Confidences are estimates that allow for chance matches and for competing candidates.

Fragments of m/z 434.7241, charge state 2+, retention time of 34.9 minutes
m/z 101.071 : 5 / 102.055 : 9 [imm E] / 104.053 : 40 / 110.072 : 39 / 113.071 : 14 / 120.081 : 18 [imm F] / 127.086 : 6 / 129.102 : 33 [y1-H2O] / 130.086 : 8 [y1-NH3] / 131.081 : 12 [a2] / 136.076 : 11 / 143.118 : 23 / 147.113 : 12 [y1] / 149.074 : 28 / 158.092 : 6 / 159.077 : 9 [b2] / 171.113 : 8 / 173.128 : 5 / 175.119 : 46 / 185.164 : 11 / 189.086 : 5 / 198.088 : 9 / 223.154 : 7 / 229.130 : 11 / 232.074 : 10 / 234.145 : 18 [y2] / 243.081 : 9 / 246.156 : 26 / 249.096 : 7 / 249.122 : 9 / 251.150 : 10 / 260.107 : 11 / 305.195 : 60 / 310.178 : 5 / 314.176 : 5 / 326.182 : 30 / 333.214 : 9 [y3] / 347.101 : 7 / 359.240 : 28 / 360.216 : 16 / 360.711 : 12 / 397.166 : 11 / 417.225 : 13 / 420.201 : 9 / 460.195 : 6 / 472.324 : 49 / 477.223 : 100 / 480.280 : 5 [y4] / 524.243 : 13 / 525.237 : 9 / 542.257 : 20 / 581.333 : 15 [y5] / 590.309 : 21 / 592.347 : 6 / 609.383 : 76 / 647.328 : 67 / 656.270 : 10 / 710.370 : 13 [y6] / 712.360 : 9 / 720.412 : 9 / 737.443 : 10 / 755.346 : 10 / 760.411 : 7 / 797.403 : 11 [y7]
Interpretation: ASETFVSK
Probability: 90%
Other possibilities: none
PTMs: none | Mass error: -0.2 ppm | Cleavages seen: 7 of 7 | Protein's organism: Mus musculus | Neutral mass: 867.434 Da | Residues the ladder does not order: none

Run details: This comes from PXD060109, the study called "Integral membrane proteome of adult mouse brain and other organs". The biological source of the sample is Mus musculus. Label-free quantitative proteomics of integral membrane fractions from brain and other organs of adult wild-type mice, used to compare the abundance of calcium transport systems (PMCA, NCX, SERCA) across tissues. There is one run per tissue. Sample details: genotype: wild type; material: bladder; extract: integral membrane fraction (carbonate-extracted); time: adult. The protease here was trypsin.